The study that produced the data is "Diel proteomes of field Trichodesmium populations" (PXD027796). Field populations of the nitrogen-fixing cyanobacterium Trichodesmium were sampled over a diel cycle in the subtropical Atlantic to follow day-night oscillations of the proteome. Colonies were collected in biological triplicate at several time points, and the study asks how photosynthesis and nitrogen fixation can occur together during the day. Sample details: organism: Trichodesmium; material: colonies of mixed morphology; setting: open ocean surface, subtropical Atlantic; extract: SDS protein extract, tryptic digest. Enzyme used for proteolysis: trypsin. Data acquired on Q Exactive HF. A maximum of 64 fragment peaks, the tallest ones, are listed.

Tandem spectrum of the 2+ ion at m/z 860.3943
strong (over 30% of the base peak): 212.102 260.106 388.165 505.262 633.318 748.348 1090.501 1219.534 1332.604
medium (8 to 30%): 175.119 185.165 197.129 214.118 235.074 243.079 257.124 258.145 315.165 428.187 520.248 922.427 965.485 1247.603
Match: MQQLENDLDQTQEK (99%)
Theoretical neutral mass: 1718.7781 Da | Error: -2.4 ppm | Cleavages seen: 7 of 13 | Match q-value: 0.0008
Marked peaks: b(2)-NH3+ = 243.079 | QQ internal = 257.124 | y(2)-H2O+ = 258.145 | b(2)+ = 260.106 | b(3)+ = 388.165 | y(4)+ = 505.262 | y(5)+ = 633.318 | y(6)+ = 748.348 | y(9)+ = 1090.501 | y(10)+ = 1219.534